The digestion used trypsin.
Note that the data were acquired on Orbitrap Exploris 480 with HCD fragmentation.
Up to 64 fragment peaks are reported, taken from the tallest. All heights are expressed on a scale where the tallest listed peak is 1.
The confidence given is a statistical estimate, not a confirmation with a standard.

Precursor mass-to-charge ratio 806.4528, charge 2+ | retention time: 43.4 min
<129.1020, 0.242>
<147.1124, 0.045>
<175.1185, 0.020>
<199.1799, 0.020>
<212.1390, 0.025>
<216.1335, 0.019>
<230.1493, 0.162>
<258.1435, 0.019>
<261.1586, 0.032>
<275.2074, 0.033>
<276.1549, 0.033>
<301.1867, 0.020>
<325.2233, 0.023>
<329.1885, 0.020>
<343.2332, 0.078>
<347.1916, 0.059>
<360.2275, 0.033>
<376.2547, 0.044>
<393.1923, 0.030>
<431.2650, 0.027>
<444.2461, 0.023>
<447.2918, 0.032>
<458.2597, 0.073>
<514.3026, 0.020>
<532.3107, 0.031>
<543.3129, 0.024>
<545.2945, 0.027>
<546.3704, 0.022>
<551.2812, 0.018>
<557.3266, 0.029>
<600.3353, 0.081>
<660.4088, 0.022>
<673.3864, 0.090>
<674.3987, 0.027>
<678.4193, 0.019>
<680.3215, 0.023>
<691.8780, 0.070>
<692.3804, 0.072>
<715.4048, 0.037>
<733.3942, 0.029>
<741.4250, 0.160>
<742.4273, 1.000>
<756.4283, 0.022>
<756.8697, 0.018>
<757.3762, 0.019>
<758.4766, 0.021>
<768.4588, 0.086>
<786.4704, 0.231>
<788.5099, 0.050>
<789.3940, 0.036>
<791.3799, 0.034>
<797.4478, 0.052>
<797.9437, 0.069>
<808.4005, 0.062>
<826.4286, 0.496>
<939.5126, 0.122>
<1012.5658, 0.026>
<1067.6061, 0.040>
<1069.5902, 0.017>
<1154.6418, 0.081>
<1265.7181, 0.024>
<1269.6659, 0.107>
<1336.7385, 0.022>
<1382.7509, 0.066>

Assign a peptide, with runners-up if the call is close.
- TKIDSKIPEGPVAEK (99%)

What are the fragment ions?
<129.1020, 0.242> y(1)-18
<147.1124, 0.045> y(1)
<175.1185, 0.020> none
<199.1799, 0.020> none
<212.1390, 0.025> b(2)-18
<216.1335, 0.019> internal SK
<230.1493, 0.162> b(2)
<258.1435, 0.019> y(2)-18
<261.1586, 0.032> none
<275.2074, 0.033> none
<276.1549, 0.033> y(2)
<301.1867, 0.020> none
<325.2233, 0.023> b(3)-18
<329.1885, 0.020> none
<343.2332, 0.078> b(3)
<347.1916, 0.059> y(3)
<360.2275, 0.033> none
<376.2547, 0.044> none
<393.1923, 0.030> none
<431.2650, 0.027> none
<444.2461, 0.023> internal KIDS
<447.2918, 0.032> none
<458.2597, 0.073> b(4)
<514.3026, 0.020> none
<532.3107, 0.031> none
<543.3129, 0.024> y(5)
<545.2945, 0.027> b(5)
<546.3704, 0.022> none
<551.2812, 0.018> internal PEGPVA
<557.3266, 0.029> none
<600.3353, 0.081> y(6)
<660.4088, 0.022> none
<673.3864, 0.090> b(6)
<674.3987, 0.027> none
<678.4193, 0.019> none
<680.3215, 0.023> none
<691.8780, 0.070> y(13)^2+
<692.3804, 0.072> y(13)^2+ iso1
<715.4048, 0.037> none
<733.3942, 0.029> b(14)^2+
<741.4250, 0.160> none
<742.4273, 1.000> none
<756.4283, 0.022> none
<756.8697, 0.018> none
<757.3762, 0.019> none
<758.4766, 0.021> a(7)
<768.4588, 0.086> b(7)-18
<786.4704, 0.231> b(7)
<788.5099, 0.050> none
<789.3940, 0.036> none
<791.3799, 0.034> none
<797.4478, 0.052> p-18^2+
<797.9437, 0.069> p-17^2+
<808.4005, 0.062> none
<826.4286, 0.496> y(8)
<939.5126, 0.122> y(9)
<1012.5658, 0.026> b(9)
<1067.6061, 0.040> y(10)
<1069.5902, 0.017> b(10)
<1154.6418, 0.081> y(11)
<1265.7181, 0.024> b(12)
<1269.6659, 0.107> y(12)
<1336.7385, 0.022> b(13)
<1382.7509, 0.066> y(13)